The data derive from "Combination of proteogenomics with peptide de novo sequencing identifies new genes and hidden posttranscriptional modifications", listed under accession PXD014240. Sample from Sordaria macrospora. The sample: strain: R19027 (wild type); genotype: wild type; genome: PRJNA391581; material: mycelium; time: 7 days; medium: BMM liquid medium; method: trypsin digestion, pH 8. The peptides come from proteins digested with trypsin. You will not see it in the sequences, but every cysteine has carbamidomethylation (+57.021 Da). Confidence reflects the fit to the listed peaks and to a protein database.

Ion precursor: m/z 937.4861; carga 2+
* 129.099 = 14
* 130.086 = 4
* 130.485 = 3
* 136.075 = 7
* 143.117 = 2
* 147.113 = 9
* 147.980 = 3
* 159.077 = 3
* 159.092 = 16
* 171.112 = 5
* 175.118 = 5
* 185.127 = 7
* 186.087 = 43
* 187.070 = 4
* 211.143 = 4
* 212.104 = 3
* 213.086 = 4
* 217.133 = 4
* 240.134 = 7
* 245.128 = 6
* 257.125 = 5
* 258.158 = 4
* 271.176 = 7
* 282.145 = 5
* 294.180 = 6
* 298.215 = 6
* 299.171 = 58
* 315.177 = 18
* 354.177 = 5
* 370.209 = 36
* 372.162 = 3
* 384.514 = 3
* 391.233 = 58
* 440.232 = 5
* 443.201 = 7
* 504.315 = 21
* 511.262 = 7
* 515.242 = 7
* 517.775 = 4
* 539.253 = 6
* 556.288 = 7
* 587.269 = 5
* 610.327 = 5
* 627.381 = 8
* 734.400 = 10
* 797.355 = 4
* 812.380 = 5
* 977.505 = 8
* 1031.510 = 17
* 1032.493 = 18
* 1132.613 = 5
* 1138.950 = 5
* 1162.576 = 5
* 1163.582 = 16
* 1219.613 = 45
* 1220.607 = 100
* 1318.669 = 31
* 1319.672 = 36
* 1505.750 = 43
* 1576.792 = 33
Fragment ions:
130.09: y1-NH3+
147.11: y1+
159.09: immonium W
185.13: int(AI)
186.09: b2+
211.14: int(LP)
217.13: int(PF-CO)
245.13: int(PF)
271.18: a3+
282.15: b3-NH3+
294.18: y2+
299.17: b3+
370.21: b4+
391.23: y3+
504.32: y4+
539.25: b5-NH3+
556.29: b5+
734.40: y6+
977.51: y8+
1162.58: y10+
1219.61: y11+
1318.67: y12+
1319.67: y12+ isotope
Best hit: NAIAWVGGQGWTELPFK (prob. 99%)
Monoisotopic mass: 1872.9523 Da; Precursor mass error: +2.9 ppm; Share of listed intensity explained: 52%; Bonds covered: 12 of 16; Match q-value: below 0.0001; Precursor neutral mass: 1872.958 Da